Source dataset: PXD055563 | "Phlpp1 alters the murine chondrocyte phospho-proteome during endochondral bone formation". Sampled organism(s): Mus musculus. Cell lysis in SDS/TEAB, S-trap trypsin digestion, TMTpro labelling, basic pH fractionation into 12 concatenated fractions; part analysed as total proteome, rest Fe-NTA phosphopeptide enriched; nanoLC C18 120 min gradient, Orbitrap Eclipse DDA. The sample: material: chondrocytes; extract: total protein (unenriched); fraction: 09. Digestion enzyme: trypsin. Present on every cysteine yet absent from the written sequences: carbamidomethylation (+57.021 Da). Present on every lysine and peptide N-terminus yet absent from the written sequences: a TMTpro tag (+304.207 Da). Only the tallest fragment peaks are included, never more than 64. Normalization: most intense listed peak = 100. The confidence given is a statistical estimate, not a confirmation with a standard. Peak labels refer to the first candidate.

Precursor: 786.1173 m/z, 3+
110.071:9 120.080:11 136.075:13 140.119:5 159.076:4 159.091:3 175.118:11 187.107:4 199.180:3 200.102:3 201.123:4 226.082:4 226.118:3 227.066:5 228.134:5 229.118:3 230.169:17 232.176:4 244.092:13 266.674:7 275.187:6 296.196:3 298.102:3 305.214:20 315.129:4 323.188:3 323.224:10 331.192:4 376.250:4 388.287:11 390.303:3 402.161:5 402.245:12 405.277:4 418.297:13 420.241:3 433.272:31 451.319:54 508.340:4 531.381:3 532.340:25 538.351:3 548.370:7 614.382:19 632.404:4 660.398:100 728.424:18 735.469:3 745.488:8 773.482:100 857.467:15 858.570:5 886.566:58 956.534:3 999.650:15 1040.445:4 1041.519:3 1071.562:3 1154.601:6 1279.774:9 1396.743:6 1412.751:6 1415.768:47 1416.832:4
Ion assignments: y1 451.319, y2 614.382, y3 728.424, y4 857.467, y5 956.534, y6 1071.562, b1 433.272, b2 532.340, b3 660.398, b4 773.482, b5 886.566, b6 999.650, a1 405.277, a3 632.404, a4 745.488, a5 858.570, internal SA 159.076, internal AQ 200.102, internal IS 201.123, internal VQ 228.134, internal VE 229.118, internal QD 244.092, internal AQD 315.129, internal SAQD 402.161, Y immonium 136.075, intact tag 305.214
Best hit: QVQLLISAQDVENYK
How sure: near certain, 99%
Calculated mass: 2355.3295 Da; Error: +0.2 ppm; Intensity explained: 67%; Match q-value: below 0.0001; Protein: Inositol 1,4,5-trisphosphate-gated calcium channel ITPR3 (Itpr3, P70227); Position in protein: 1094-1108; Protein's organism: Mus musculus; Order not shown by the fragments: S7-Q9